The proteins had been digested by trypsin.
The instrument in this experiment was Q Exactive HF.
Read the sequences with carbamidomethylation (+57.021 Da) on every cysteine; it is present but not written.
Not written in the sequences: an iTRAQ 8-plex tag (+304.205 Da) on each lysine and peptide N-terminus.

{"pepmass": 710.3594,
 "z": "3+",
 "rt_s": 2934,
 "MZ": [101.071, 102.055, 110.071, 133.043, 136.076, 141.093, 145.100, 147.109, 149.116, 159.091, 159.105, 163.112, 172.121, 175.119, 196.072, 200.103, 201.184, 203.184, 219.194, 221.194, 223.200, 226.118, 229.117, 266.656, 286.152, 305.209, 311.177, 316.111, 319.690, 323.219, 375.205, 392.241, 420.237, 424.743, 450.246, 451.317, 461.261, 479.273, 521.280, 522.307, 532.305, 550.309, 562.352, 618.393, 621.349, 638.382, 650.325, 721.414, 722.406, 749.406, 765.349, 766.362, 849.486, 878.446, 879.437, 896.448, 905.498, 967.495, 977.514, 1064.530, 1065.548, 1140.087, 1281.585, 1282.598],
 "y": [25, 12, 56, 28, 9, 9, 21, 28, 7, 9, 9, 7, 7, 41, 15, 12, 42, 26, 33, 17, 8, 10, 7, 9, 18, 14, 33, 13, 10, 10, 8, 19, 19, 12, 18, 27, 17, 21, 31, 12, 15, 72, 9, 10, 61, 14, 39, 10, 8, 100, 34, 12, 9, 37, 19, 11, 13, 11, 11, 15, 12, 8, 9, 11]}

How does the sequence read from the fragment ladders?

The neutral mass calculated from the precursor m/z 710.3594 and charge 3+ is 2128.056 Da.

y fragments, read from the C-terminus, starting with one water and one proton (19.018):
y1 175.119: +156.101 = R
y3 450.246: +275.127 = perhaps F + Q (order unknown)
y4 521.280: +71.034 = A
y5 650.325: +129.045 = E
y6 765.349: +115.024 = D
y7 878.446: +113.097 = L/I
y8 977.514: +99.068 = V
y9 1064.530: +87.016 = S
y11 1281.585: +217.055 = perhaps C(+57.02) + G (order unknown)
Final y -> MH+: 847.48 = an unread stretch

b ladder as read from the N-terminus, with a proton (1.007) as the base:
b1 392.241: +391.234 = S with the terminal +304.21
b2 479.273: +87.032 = S
b3 550.309: +71.036 = A
b4 621.349: +71.040 = A
b5 749.406: +128.057 = Q
b 905.498: +156.092 = perhaps R, or G + V (order unknown)
b 1065.548: +160.050 = C(+57.02)

Joining the ladders at b 749.406 and y 1281.585: 99.08 = V
Joining the ladders at b 905.498 and y 1281.585: 57.01 = G

What the steps support is SSAAQVGCSVLDEA{275.127}R; they leave the rest open. Mass does not tell L from I, so L stands for either.

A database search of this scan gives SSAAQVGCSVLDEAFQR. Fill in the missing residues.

275.127 Da is FQ, whose residues add up to 275.127.
Total: 2128.053 Da calculated, 2128.056 Da from the precursor.

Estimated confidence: 99%
Annotated peaks:
101.071	immonium Q
102.055	immonium E
133.043	immonium C(cam)
175.119	y1+
200.103	int. AQ
229.117	int. LD
286.152	y2-NH3+
305.209	intact tag
316.111	int. DEA
392.241	b1+
450.246	y3+
461.261	b2-H2O+
479.273	b2+
521.280	y4+
532.305	b3-H2O+
550.309	b3+
621.349	b4+
650.325	y5+
721.414	a5+
749.406	b5+
765.349	y6+
878.446	y7+
905.498	b7+
977.514	y8+
1064.530	y9+
1065.548	b8+
1281.585	y11+
1282.598	y11+ M+1